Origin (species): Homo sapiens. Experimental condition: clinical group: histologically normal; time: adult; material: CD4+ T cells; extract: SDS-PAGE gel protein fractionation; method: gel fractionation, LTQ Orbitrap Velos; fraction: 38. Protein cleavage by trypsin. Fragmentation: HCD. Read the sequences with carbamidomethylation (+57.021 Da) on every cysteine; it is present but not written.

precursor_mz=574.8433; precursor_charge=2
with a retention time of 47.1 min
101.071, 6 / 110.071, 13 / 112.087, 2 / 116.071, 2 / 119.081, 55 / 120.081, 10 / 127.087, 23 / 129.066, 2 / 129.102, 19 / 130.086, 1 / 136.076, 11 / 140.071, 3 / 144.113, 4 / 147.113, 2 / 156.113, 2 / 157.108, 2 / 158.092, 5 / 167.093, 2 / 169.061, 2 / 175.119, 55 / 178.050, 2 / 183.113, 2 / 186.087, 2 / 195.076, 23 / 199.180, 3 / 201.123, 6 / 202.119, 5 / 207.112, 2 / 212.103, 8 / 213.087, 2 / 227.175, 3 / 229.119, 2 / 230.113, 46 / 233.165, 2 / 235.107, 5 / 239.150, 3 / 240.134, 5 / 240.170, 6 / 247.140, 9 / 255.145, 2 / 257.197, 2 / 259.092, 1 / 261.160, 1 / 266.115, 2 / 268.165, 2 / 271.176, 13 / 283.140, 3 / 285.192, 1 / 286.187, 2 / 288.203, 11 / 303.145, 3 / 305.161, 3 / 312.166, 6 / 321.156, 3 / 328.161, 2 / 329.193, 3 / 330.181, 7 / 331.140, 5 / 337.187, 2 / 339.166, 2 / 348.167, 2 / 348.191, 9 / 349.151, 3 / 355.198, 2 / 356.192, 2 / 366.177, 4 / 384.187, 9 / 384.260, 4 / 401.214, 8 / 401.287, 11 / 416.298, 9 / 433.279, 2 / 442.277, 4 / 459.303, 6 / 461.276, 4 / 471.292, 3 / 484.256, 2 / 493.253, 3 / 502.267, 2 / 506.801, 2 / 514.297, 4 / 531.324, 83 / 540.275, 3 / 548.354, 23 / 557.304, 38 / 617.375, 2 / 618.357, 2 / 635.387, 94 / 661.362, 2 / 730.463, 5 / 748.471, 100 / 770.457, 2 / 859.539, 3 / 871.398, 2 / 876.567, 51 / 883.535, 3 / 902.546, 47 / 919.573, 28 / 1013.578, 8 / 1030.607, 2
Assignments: y1 = 175.119, y2 = 288.203, y3 = 401.287, y4 = 548.354, y5 = 635.387, y6 = 748.471, y7 = 919.573, b2 = 230.113, b3 = 401.214, b4 = 514.297, y1-H2O = 157.108, y1-NH3 = 158.092, y2-NH3 = 271.176, y3-NH3 = 384.260, y4-NH3 = 531.324, y5-H2O = 617.375, y5-NH3 = 618.357, y6-H2O = 730.463, y7-NH3 = 902.546, y8-NH3 = 1030.607, b2-H2O = 212.103, b2-NH3 = 213.087, b3-NH3 = 384.187, a2 = 202.119, internal-LS-H2O = 183.113, internal-II-CO = 199.180, internal-LS = 201.123, internal-SF-CO = 207.112, internal-II = 227.175, internal-FI-CO = 233.165, internal-SF = 235.107, internal-K[+43.0058]L-CO = 257.197, internal-FI = 261.160, internal-K[+43.0058]L = 285.192, internal-LSF-H2O = 330.181, internal-LSF = 348.191, internal-LSFI = 461.276, immonium Q = 101.071, immonium R-NH3 = 112.087, immonium F = 120.081
Sequences that fit:
1. TQK[+43.0058]LSFIIR (strong)
2. [+43.0058]-TQKLSFIIR (very weak)
Localization is not certain.
PTMs: carbamylation on K3 | Chemical formula: C52H89N15O14 | Theoretical neutral mass: 1147.6713 Da | Organism: Homo sapiens | Measured neutral mass: 1147.672 Da | Stretches of unproven order: T1-Q2